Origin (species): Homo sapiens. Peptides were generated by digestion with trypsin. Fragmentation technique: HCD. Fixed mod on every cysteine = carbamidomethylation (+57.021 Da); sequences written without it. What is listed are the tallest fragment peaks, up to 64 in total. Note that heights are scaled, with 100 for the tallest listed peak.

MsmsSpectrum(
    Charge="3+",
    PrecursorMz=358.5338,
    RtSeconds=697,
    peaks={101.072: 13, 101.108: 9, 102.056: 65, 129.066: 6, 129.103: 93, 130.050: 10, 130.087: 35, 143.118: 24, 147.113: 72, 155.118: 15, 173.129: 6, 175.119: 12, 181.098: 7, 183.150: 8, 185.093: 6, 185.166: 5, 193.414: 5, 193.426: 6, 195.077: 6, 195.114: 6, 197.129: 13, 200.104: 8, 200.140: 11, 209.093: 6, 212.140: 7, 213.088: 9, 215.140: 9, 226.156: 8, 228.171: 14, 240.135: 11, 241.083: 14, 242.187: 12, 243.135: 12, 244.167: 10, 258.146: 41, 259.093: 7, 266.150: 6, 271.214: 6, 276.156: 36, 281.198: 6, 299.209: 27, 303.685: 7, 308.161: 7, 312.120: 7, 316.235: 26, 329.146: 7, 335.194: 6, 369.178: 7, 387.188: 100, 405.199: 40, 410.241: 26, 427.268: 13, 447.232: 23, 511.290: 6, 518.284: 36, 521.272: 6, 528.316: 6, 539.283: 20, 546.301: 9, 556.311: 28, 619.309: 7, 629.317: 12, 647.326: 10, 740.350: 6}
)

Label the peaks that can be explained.
147.113 [y1 +K] | 276.156 [y2 +E] | 405.199 [y3 +E] | 518.284 [y4 +L] | 647.326 [y5 +E] | 228.171 [b2 +KV] | 299.209 [b3 +A] | 427.268 [b4 +Q] | 556.311 [b5 +E] | 129.103 [y1-H2O] | 130.087 [y1-NH3] | 258.146 [y2-H2O] | 387.188 [y3-H2O] | 629.317 [y5-H2O] | 281.198 [b3-H2O] | 410.241 [b4-NH3] | 539.283 [b5-NH3] | 101.108 [a1] | 271.214 [a3] | 528.316 [a5] | 200.104 [AQ internal] | 215.140 [EL-CO internal] | 241.083 [EE-H2O internal] | 243.135 [EL internal] | 259.093 [EE internal] | 329.146 [AQE internal] | 101.072 [Q immonium] | 102.056 [E immonium]

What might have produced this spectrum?
KVAQELEEK
Chance of being right: 0.99
Lower-ranked matches: none found

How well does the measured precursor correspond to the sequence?
m/z (calc) = 358.5328; error = +2.9 ppm.

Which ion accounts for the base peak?
It is y3-H2O at m/z 387.188: the last 3 residues (EEK), charge 1+ after loss of water.

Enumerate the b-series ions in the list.
b2, b3, b4 and b5.